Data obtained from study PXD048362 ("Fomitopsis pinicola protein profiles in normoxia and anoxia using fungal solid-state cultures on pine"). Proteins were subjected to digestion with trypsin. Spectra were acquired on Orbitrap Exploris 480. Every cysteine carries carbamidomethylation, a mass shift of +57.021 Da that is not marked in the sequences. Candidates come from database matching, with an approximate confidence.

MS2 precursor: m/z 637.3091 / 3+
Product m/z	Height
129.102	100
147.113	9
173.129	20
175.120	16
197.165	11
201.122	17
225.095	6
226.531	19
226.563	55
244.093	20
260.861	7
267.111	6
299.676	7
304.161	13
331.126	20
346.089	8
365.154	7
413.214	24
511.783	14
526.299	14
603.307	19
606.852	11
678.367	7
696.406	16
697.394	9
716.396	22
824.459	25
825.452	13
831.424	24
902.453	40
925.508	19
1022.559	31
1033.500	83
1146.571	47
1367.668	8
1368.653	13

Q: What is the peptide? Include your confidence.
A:
1) ISDQVDDDPTGAGILHEK [almost certain, 99%]

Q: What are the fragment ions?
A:
129.10: y1-H2O
147.11: y1
173.13: a2
201.12: b2
331.13: internal-SDQ
346.09: internal-DDD
413.21: y3
511.78: y10(2+)
526.30: y4
696.41: y6
824.46: y8
925.51: y9
1022.56: y10

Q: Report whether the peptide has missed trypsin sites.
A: None were missed.